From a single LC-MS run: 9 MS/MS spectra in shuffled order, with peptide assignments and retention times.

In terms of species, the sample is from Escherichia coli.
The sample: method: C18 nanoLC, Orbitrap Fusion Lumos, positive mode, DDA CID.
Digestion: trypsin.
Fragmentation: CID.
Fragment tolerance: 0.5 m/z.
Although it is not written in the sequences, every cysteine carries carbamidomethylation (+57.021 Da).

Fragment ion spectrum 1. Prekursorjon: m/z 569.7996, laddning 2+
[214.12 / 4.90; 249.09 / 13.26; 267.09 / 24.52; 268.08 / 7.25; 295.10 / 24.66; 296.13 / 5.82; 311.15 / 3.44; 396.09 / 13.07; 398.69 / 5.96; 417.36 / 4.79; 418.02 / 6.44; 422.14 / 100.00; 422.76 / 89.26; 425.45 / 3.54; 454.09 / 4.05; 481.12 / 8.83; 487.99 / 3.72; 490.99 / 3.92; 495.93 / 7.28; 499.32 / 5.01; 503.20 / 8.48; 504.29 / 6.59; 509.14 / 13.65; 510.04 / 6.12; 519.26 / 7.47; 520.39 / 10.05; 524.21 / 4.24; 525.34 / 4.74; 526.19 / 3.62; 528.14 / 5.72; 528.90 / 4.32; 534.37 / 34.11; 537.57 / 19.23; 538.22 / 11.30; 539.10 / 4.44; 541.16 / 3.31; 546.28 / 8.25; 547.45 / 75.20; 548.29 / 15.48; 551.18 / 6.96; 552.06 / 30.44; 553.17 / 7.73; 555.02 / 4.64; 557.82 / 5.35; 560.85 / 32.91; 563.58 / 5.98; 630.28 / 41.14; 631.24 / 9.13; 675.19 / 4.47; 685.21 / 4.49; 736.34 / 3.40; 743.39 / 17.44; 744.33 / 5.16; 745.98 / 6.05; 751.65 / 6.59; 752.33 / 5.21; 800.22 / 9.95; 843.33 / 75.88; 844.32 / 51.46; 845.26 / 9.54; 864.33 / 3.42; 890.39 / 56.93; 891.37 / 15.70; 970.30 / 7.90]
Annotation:
mz,ion
630.28,y7
743.39,y8
890.39,y9
519.26,y10++
249.09,b2
396.09,b3
509.14,b4
736.34,b7
864.33,b8
499.32,y5-NH3
481.12,a4
538.22,a5
560.85,precursor-H2O++
510.04,b4 M+1
631.24,y7 M+1
744.33,y8 M+1
891.37,y9 M+1
Candidates:
- TM(ox)FIGGLQGAK (99%)
Recorded at 50.8 min

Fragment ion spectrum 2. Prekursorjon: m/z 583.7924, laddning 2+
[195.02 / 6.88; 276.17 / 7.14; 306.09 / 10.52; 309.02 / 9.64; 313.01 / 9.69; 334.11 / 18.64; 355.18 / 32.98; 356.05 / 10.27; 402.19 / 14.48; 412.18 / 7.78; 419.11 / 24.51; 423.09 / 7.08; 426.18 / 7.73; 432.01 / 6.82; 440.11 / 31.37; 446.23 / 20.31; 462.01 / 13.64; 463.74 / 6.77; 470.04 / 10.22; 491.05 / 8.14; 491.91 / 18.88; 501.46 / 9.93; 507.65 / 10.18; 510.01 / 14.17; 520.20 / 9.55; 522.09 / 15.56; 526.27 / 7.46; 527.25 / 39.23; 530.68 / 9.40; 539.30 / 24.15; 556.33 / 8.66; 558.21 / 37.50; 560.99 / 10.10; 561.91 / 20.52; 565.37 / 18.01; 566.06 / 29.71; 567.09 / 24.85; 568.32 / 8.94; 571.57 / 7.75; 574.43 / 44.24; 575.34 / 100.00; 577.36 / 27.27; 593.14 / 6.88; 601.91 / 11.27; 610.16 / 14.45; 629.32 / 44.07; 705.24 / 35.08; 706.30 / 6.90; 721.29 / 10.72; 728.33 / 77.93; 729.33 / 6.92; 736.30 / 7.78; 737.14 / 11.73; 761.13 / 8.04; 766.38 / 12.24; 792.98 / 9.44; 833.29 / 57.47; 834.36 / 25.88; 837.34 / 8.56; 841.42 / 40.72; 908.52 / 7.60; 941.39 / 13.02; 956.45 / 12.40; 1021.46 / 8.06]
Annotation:
mz,ion
276.17,y2
446.23,y4
577.36,y5
705.24,y6
833.29,y7
334.11,b2
462.01,b3
721.29,b5
306.09,a2
574.43,precursor-H2O++
706.30,y6 M+1
834.36,y7 M+1
Candidates:
- FWQQMGLTR (99%)
Recorded at 66.8 min

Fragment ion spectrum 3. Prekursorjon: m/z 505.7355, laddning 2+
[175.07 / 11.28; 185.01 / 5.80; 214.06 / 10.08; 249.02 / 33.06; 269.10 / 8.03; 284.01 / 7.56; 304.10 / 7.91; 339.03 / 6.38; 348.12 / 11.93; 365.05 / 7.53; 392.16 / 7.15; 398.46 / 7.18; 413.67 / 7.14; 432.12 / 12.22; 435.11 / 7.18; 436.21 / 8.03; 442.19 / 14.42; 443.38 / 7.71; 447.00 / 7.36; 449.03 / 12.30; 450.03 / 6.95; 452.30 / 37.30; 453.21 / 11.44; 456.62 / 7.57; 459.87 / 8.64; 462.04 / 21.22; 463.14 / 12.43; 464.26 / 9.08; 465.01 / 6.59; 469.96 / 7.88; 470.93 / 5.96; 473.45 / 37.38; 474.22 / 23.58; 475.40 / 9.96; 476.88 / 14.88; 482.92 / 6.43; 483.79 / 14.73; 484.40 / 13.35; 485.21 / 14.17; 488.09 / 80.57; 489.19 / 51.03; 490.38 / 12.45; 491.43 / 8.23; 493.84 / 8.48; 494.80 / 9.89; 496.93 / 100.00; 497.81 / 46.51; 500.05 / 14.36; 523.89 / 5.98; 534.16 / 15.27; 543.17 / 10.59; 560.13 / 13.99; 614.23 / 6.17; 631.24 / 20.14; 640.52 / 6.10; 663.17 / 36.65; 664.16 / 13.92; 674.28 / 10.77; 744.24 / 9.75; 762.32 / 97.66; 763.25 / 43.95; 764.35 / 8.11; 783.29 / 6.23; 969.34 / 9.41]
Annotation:
mz,ion
463.14,y4
534.16,y5
663.17,y6
762.32,y7
249.02,b2
348.12,b3
744.24,y7-H2O
496.93,precursor-H2O++
664.16,y6 M+1
763.25,y7 M+1
Candidates:
- TM(ox)VEAMQGK (98%)
Recorded at 22.7 min

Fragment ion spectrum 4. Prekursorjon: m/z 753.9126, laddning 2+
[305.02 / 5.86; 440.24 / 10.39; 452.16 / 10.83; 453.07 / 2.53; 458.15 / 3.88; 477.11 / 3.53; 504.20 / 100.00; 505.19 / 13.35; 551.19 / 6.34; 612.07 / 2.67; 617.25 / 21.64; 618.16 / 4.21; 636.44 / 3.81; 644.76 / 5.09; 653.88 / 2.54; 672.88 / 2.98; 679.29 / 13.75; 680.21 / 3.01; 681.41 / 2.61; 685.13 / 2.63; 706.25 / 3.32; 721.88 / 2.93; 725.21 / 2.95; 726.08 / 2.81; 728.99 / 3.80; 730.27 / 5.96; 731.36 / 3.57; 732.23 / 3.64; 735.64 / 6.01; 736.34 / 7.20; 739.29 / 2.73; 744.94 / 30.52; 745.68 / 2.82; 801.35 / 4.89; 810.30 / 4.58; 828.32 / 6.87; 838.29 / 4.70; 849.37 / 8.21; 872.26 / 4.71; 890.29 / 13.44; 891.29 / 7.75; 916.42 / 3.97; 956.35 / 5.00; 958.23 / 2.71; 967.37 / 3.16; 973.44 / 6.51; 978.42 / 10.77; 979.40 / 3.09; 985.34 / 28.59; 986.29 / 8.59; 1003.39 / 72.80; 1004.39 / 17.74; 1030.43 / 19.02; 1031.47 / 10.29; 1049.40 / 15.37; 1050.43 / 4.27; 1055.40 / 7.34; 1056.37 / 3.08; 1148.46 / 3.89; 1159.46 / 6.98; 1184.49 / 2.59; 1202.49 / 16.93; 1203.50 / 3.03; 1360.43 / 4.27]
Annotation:
mz,ion
305.02,y3
452.16,y4
551.19,y5
679.29,y6
849.37,y8
978.42,y9
1049.40,y10
1148.46,y11
653.88,y13++
458.15,b5
828.32,b9
956.35,b10
1055.40,b11
1202.49,b12
732.23,y7-H2O
440.24,b5-H2O
739.29,b8-H2O
810.30,b9-H2O
1184.49,b12-H2O
744.94,precursor-H2O++
453.07,y4 M+1
680.21,y6 M+1
979.40,y9 M+1
1050.43,y10 M+1
1056.37,b11 M+1
1203.50,b12 M+1
Candidates:
- LSSAVAEVAQVFGTK (99%)
Recorded at 90.4 min

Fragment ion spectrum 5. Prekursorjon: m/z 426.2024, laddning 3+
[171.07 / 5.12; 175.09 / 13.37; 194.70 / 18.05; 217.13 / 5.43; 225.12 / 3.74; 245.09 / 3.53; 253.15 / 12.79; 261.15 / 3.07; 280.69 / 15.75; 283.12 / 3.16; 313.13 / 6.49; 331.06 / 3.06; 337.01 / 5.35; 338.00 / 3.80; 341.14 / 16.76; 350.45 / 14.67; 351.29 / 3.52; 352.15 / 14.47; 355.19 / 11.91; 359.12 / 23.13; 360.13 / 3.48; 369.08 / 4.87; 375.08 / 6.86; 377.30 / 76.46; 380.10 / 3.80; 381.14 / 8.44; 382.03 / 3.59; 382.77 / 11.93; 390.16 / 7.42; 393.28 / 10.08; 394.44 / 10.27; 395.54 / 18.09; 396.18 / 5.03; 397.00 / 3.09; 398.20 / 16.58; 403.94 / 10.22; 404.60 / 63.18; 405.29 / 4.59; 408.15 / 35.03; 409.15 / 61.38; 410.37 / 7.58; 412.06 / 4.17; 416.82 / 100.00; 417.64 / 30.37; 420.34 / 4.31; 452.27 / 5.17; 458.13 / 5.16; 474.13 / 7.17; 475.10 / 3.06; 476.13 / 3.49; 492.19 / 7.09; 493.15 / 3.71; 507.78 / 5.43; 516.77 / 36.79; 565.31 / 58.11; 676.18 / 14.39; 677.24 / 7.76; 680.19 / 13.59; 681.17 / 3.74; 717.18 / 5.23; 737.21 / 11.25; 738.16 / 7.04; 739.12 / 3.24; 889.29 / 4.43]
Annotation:
mz,ion
175.09,y1
194.70,y3++
280.69,y5++
452.27,y8++
516.77,y9++
565.31,y10++
377.30,y10+++
245.09,b2
717.18,b6
359.12,b6++
889.29,b8
350.45,b6-H2O++
217.13,a2
Candidates:
- FPEDLDGDGRR (99%)
Recorded at 37.5 min

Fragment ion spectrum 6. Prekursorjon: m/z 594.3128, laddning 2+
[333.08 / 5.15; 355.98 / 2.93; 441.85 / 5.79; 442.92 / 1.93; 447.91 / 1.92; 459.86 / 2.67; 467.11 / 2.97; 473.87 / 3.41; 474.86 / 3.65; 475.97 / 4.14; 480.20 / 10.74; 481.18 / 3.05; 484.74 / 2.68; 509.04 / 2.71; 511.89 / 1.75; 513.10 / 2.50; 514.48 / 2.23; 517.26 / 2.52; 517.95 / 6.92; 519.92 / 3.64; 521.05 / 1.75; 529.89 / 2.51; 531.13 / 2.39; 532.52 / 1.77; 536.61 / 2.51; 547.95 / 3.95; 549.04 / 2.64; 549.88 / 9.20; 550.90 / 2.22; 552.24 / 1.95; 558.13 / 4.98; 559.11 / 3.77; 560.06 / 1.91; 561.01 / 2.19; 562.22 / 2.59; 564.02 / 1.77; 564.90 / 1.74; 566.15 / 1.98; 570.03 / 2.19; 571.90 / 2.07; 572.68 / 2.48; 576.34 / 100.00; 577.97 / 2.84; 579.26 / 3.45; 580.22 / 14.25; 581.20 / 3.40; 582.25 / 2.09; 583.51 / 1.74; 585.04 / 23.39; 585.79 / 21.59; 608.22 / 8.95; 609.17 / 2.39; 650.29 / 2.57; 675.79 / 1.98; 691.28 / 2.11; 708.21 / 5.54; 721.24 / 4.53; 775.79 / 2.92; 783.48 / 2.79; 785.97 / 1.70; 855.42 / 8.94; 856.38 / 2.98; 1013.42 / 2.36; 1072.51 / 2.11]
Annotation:
mz,ion
333.08,y3
480.20,y4
608.22,y5
721.24,y6
467.11,b4
580.22,b5
708.21,b6
855.42,b7
1013.42,b9
562.22,b5-H2O
691.28,b6-NH3
585.04,precursor-H2O++
481.18,y4 M+1
581.20,b5 M+1
609.17,y5 M+1
856.38,b7 M+1
Candidates:
- (pyro)-QQLNLQFGTR (99%)
Recorded at 75.9 min

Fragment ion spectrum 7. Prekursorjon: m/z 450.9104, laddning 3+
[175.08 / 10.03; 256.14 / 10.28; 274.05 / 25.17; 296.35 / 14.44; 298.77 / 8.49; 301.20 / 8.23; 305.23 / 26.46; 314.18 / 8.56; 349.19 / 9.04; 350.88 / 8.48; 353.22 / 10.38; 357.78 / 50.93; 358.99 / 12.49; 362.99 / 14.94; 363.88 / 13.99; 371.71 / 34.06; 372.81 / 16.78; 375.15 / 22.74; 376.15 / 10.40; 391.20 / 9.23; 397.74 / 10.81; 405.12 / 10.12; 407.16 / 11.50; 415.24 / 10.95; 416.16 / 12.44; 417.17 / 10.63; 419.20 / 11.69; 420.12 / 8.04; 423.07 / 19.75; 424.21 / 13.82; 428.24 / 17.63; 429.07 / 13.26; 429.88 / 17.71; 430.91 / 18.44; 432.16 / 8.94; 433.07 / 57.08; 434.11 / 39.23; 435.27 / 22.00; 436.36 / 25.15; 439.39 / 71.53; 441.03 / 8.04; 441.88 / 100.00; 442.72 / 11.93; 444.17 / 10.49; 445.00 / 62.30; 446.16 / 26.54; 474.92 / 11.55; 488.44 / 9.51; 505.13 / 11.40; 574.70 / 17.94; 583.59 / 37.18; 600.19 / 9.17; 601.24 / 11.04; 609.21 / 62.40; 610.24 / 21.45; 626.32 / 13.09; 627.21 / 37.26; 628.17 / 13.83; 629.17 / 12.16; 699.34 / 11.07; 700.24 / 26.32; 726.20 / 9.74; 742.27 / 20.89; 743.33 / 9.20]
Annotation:
mz,ion
175.08,y1
274.05,y2
375.15,y3
446.16,y4
609.21,y5
305.23,y5++
742.27,b6
371.71,b6++
445.00,precursor-H2O+++
610.24,y5 M+1
743.33,b6 M+1
Candidates:
- YSHQLLYATVR (98%)
Recorded at 48.1 min

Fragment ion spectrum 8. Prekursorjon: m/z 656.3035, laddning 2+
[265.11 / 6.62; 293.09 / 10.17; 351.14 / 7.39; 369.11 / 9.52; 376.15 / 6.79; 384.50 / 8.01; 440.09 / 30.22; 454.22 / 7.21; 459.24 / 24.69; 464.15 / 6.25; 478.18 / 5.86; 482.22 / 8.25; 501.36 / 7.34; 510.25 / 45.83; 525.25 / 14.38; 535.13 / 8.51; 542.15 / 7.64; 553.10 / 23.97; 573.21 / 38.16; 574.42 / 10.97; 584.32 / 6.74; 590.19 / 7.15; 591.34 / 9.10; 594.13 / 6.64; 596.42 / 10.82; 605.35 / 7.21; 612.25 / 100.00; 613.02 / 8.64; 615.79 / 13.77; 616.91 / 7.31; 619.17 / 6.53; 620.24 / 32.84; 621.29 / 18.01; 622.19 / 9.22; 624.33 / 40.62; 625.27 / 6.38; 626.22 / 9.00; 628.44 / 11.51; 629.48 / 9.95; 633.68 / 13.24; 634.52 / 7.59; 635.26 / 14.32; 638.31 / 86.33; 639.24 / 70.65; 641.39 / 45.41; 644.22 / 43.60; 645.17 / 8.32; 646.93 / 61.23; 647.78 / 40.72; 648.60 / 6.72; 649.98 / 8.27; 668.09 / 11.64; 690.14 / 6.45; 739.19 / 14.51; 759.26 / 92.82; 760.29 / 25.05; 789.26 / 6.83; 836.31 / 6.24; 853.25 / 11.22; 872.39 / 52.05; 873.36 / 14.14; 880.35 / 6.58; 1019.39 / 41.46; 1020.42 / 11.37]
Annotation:
mz,ion
459.24,y4
573.21,y5
644.22,y6
759.26,y7
872.39,y8
1019.39,y9
510.25,y9++
293.09,b2
440.09,b3
553.10,b4
668.09,b5
739.19,b6
853.25,b7
626.22,y6-H2O
535.13,b4-H2O
836.31,b7-NH3
265.11,a2
646.93,precursor-H2O++
645.17,y6 M+1
760.29,y7 M+1
873.36,y8 M+1
1020.42,y9 M+1
Candidates:
- YEM(ox)IDANGNLR (99%)
Recorded at 39.7 min

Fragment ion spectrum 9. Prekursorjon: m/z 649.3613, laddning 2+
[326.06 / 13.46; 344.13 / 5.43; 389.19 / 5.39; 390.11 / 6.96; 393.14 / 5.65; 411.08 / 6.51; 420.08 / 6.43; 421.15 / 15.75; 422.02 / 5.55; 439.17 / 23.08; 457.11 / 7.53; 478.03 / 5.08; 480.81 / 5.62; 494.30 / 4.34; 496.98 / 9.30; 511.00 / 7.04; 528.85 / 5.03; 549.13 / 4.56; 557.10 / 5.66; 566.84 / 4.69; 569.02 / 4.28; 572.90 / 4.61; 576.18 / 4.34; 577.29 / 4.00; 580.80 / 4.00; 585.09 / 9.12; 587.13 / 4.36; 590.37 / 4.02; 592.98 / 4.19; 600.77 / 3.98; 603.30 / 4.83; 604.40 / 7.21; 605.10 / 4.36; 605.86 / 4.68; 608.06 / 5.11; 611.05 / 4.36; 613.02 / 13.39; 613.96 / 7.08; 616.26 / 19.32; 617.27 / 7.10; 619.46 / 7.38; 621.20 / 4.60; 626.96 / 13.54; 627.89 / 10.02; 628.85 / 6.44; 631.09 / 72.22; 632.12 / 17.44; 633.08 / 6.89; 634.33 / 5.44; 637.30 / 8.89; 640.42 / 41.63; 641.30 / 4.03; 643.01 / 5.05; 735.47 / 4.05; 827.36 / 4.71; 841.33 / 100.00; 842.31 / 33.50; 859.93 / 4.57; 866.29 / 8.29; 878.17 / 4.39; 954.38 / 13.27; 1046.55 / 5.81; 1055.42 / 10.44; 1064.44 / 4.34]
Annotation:
mz,ion
420.08,y3
616.26,y5
841.33,y7
421.15,y7++
954.38,y8
1055.42,y9
585.09,y10++
344.13,b3
457.11,b4
1064.44,b9
326.06,b3-H2O
439.17,b4-H2O
640.42,precursor-H2O++
617.27,y5 M+1
842.31,y7 M+1
Candidates:
- ELTLPQPVWSK (99%)
Recorded at 78.9 min